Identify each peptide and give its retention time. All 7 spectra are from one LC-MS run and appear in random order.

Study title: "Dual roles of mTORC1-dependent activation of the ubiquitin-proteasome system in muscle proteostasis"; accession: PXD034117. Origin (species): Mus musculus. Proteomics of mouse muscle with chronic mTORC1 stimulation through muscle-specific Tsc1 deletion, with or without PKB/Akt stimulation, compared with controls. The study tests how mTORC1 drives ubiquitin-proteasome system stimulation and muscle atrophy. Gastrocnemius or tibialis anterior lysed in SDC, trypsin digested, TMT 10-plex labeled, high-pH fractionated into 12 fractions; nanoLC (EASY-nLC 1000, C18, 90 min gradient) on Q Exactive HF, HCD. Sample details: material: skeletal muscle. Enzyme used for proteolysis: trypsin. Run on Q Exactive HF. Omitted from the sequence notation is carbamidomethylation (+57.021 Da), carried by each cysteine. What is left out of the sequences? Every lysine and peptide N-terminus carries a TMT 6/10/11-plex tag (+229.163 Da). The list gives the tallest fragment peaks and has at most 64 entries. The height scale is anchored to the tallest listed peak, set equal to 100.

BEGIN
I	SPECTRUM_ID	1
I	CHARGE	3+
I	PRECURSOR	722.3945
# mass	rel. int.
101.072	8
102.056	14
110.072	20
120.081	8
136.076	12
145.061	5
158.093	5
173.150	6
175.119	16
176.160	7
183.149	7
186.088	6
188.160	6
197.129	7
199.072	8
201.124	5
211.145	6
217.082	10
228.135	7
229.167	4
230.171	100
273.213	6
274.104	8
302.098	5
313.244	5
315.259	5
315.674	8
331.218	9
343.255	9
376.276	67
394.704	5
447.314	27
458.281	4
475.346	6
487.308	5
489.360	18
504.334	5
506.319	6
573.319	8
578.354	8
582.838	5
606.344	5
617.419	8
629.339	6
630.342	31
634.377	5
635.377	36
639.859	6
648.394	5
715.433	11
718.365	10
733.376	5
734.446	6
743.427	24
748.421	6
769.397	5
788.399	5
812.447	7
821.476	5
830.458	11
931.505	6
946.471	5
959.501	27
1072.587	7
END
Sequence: TNQGISELNASSVGMAK (0.99)
Peaks accounted for: 376.276 -> y1 | 447.314 -> y2 | 578.354 -> y3 | 635.377 -> y4 | 734.446 -> y5 | 821.476 -> y6 | 331.218 -> b1 | 573.319 -> b3 | 630.342 -> b4 | 743.427 -> b5 | 830.458 -> b6 | 959.501 -> b7 | 1072.587 -> b8 | 812.447 -> b6-18 | 715.433 -> a5 | 931.505 -> a7 | 101.072 -> imm(Q) | 102.056 -> imm(E) | 230.171 -> intact tag
tR = 52.2 min

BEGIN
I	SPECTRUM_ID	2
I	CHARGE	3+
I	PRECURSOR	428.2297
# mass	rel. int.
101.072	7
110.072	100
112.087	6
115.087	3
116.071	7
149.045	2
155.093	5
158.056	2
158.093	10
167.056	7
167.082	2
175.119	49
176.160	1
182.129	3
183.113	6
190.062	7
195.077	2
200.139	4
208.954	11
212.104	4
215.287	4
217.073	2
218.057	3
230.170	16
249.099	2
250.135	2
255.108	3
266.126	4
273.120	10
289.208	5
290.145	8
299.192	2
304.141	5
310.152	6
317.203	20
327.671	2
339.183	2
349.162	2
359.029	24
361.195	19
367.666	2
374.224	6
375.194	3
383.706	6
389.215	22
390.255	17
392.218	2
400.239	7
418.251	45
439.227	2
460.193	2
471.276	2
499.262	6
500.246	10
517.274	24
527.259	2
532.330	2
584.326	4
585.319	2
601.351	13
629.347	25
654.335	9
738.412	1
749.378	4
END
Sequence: STPNHQVDR (0.99)
Peaks accounted for: 175.119 -> y1 | 290.145 -> y2 | 389.215 -> y3 | 517.274 -> y4 | 654.335 -> y5 | 327.671 -> y5^2+ | 317.203 -> b1 | 418.251 -> b2 | 629.347 -> b4 | 383.706 -> b5^2+ | 158.093 -> y1-17 | 273.120 -> y2-17 | 499.262 -> y4-18 | 500.246 -> y4-17 | 250.135 -> y4-18^2+ | 400.239 -> b2-18 | 749.378 -> b5-17 | 375.194 -> b5-17^2+ | 439.227 -> b6-17^2+ | 289.208 -> a1 | 390.255 -> a2 | 601.351 -> a4 | 212.104 -> PN internal | 266.126 -> HQ internal | 349.162 -> PNH internal | 101.072 -> imm(Q) | 110.072 -> imm(H) | 112.087 -> imm(R-17) | 230.170 -> intact tag
tR = 14.5 min

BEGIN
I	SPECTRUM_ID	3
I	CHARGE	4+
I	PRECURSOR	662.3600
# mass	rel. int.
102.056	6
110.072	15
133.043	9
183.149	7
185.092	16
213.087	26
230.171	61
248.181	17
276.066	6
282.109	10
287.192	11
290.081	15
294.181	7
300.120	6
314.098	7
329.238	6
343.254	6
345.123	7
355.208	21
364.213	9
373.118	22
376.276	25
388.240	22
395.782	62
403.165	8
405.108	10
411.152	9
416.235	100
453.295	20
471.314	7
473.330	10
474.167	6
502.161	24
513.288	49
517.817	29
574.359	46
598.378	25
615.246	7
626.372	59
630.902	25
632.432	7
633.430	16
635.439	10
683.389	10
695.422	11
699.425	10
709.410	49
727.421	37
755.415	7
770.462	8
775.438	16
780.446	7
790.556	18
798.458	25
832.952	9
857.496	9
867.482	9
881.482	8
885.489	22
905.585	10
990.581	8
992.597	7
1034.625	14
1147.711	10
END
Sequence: GEPLTASPDCEIIEDGKK (0.90)
Peaks accounted for: 376.276 -> y1 | 790.556 -> y3 | 395.782 -> y3^2+ | 905.585 -> y4 | 453.295 -> y4^2+ | 1034.625 -> y5 | 517.817 -> y5^2+ | 1147.711 -> y6 | 574.359 -> y6^2+ | 630.902 -> y7^2+ | 695.422 -> y8^2+ | 775.438 -> y9^2+ | 832.952 -> y10^2+ | 881.482 -> y11^2+ | 287.192 -> b1 | 416.235 -> b2 | 513.288 -> b3 | 626.372 -> b4 | 727.421 -> b5 | 798.458 -> b6 | 885.489 -> b7 | 709.410 -> b5-18 | 780.446 -> b6-18 | 867.482 -> b7-18 | 388.240 -> a2 | 598.378 -> a4 | 699.425 -> a5 | 770.462 -> a6 | 857.496 -> a7 | 185.092 -> SP internal | 213.087 -> PD internal | 276.066 -> DC internal | 282.109 -> SPD-18 internal | 290.081 -> CE internal | 300.120 -> SPD internal | 373.118 -> PDC internal | 403.165 -> CEI internal | 405.108 -> DCE internal | 502.161 -> PDCE internal | 615.246 -> PDCEI internal | 102.056 -> imm(E) | 133.043 -> imm(C(cam)) | 230.171 -> intact tag
tR = 51.1 min

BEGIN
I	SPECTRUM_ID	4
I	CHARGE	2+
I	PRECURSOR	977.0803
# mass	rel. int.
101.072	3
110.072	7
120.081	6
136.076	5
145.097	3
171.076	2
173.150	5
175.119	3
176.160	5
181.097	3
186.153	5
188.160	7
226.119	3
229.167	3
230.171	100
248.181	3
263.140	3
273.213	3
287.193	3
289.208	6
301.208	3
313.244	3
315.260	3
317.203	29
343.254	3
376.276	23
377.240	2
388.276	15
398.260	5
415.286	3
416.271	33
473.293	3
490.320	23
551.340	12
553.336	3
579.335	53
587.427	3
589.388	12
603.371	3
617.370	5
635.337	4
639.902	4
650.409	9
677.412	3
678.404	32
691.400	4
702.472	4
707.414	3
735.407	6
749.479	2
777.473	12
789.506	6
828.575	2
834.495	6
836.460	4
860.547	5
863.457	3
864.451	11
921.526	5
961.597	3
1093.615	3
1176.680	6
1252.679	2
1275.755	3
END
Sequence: SVYVVGSATASLVNK (0.99)
Peaks accounted for: 376.276 -> y1 | 490.320 -> y2 | 589.388 -> y3 | 702.472 -> y4 | 789.506 -> y5 | 860.547 -> y6 | 961.597 -> y7 | 1176.680 -> y10 | 1275.755 -> y11 | 317.203 -> b1 | 416.271 -> b2 | 579.335 -> b3 | 678.404 -> b4 | 777.473 -> b5 | 834.495 -> b6 | 921.526 -> b7 | 1093.615 -> b9 | 473.293 -> y2-17 | 398.260 -> b2-18 | 289.208 -> a1 | 388.276 -> a2 | 551.340 -> a3 | 650.409 -> a4 | 749.479 -> a5 | 263.140 -> VY internal | 136.076 -> imm(Y) | 230.171 -> intact tag
tR = 62.4 min

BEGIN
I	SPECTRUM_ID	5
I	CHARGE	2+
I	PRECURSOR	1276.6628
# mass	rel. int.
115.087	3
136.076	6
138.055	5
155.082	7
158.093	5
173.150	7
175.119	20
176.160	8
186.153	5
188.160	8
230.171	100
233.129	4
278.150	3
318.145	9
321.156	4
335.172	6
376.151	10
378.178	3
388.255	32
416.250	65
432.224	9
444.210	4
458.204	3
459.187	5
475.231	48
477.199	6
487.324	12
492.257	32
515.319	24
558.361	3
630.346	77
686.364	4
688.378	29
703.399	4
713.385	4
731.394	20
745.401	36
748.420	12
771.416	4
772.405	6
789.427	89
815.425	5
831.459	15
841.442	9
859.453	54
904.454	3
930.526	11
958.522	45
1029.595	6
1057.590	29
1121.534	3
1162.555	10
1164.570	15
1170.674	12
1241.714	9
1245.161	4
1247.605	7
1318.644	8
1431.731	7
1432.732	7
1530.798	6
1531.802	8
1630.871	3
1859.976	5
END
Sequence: WVDTQVVLAM[Oxidation]PYDTPVPGYR (0.99)
Peaks accounted for: 175.119 -> y1 | 492.257 -> y4 | 688.378 -> y6 | 789.427 -> y7 | 904.454 -> y8 | 1164.570 -> y10 | 416.250 -> b1 | 515.319 -> b2 | 630.346 -> b3 | 731.394 -> b4 | 859.453 -> b5 | 958.522 -> b6 | 1057.590 -> b7 | 1170.674 -> b8 | 1241.714 -> b9 | 158.093 -> y1-17 | 321.156 -> y2-17 | 378.178 -> y3-17 | 475.231 -> y4-17 | 771.416 -> y7-18 | 772.405 -> y7-17 | 1247.605 -> y11-64 | 1318.644 -> y12-64 | 1431.731 -> y13-64 | 1530.798 -> y14-64 | 713.385 -> b4-18 | 841.442 -> b5-18 | 388.255 -> a1 | 487.324 -> a2 | 703.399 -> a4 | 831.459 -> a5 | 930.526 -> a6 | 1029.595 -> a7 | 155.082 -> PG internal | 318.145 -> PGY internal | 376.151 -> PYD internal | 444.210 -> VDTQ internal | 477.199 -> PYDT internal | 136.076 -> imm(Y) | 230.171 -> intact tag | 1432.732 -> y13-64 13C | 1531.802 -> y14-64 13C
tR = 80.2 min

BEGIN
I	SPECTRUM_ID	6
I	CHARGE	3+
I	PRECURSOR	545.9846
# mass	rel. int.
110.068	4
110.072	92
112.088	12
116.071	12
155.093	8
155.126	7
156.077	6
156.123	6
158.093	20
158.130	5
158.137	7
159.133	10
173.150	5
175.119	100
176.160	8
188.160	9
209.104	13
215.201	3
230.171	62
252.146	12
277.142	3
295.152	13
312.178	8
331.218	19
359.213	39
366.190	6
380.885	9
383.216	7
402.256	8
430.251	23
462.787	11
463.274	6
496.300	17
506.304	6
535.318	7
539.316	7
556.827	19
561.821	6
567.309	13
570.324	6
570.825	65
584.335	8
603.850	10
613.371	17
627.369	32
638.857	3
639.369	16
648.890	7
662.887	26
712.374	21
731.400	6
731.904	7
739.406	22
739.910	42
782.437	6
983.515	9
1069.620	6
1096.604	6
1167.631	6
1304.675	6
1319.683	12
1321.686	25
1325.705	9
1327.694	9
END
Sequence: EAHKSEIAHR (0.99)
Peaks accounted for: 175.119 -> y1 | 312.178 -> y2 | 383.216 -> y3 | 496.300 -> y4 | 712.374 -> y6 | 535.318 -> y7^2+ | 603.850 -> y8^2+ | 639.369 -> y9^2+ | 359.213 -> b1 | 430.251 -> b2 | 567.309 -> b3 | 462.787 -> b4^2+ | 506.304 -> b5^2+ | 570.825 -> b6^2+ | 627.369 -> b7^2+ | 662.887 -> b8^2+ | 158.093 -> y1-17 | 295.152 -> y2-17 | 366.190 -> y3-17 | 561.821 -> b6-18^2+ | 331.218 -> a1 | 402.256 -> a2 | 539.316 -> a3 | 209.104 -> AH internal | 110.072 -> imm(H) | 112.088 -> imm(R-17) | 230.171 -> intact tag
tR = 18.8 min

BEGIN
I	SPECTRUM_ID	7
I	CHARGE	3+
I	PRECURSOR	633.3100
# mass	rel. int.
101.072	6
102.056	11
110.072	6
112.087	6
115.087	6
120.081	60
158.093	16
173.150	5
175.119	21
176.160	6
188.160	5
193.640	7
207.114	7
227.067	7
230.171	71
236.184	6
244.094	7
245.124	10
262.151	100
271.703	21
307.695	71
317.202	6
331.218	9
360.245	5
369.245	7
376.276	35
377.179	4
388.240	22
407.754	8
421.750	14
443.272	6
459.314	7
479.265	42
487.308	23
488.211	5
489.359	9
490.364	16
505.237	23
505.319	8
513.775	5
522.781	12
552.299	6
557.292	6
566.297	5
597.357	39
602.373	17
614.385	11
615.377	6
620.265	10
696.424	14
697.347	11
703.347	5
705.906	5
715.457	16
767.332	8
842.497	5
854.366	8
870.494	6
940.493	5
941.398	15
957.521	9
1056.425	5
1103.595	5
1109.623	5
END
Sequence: RLDVEDSSFDQDSR (0.99)
Peaks accounted for: 175.119 -> y1 | 262.151 -> y2 | 377.179 -> y3 | 505.237 -> y4 | 620.265 -> y5 | 767.332 -> y6 | 854.366 -> y7 | 941.398 -> y8 | 1056.425 -> y9 | 193.640 -> b1^2+ | 614.385 -> b3 | 307.695 -> b3^2+ | 842.497 -> b5 | 421.750 -> b5^2+ | 957.521 -> b6 | 479.265 -> b6^2+ | 522.781 -> b7^2+ | 566.297 -> b8^2+ | 697.347 -> b10^2+ | 158.093 -> y1-17 | 245.124 -> y2-17 | 488.211 -> y4-17 | 597.357 -> b3-17 | 696.424 -> b4-17 | 940.493 -> b6-17 | 513.775 -> b7-18^2+ | 557.292 -> b8-18^2+ | 244.094 -> DQ internal | 101.072 -> imm(Q) | 102.056 -> imm(E) | 112.087 -> imm(R-17) | 120.081 -> imm(F) | 230.171 -> intact tag
tR = 39.3 min